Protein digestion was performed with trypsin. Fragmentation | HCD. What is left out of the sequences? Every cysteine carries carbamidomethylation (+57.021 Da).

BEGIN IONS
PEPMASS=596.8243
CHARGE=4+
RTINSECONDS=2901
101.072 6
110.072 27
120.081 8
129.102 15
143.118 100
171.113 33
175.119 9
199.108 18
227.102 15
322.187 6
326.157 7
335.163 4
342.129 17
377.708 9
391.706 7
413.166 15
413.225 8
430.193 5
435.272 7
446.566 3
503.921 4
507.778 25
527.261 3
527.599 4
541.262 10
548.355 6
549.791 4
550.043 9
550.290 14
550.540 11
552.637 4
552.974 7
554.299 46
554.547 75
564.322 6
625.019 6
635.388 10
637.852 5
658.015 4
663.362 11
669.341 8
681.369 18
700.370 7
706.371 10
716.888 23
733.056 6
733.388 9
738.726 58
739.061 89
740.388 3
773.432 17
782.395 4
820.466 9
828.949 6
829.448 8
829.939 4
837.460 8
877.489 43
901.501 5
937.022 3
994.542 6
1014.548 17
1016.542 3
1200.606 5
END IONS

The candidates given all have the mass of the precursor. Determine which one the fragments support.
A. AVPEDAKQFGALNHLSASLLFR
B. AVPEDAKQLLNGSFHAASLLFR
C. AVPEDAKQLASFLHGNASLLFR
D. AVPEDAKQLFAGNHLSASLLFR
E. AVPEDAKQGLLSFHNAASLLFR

C, peptide AVPEDAKQLASFLHGNASLLFR.

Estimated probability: 0.99
Ions assigned:
* 101.072 = immonium Q
* 110.072 = immonium H
* 120.081 = immonium F
* 143.118 = a(2)
* 171.113 = b(2)
* 175.119 = y(1)
* 199.108 = int. PE-28
* 227.102 = int. PE
* 322.187 = y(2)
* 342.129 = int. PED
* 413.166 = int. PEDA
* 435.272 = y(3)
* 507.778 = y(9)^2
* 541.262 = int. PEDAK
* 548.355 = y(4)
* 554.299 = y(20)^4
* 554.547 = y(20)^4 isotope
* 564.322 = y(10)^2
* 625.019 = y(17)^3
* 635.388 = y(5)
* 637.852 = y(11)^2
* 663.362 = y(18)^3
* 681.369 = y(12)^2
* 706.371 = y(19)^3
* 716.888 = y(13)^2
* 738.726 = y(20)^3
* 739.061 = y(20)^3 isotope
* 773.432 = y(14)^2
* 820.466 = y(7)
* 828.949 = y(15)-17^2
* 829.448 = y(15)-17^2 isotope
* 837.460 = y(15)^2
* 877.489 = y(8)
* 901.501 = y(16)^2
* 937.022 = y(17)^2
* 994.542 = y(18)^2
* 1014.548 = y(9)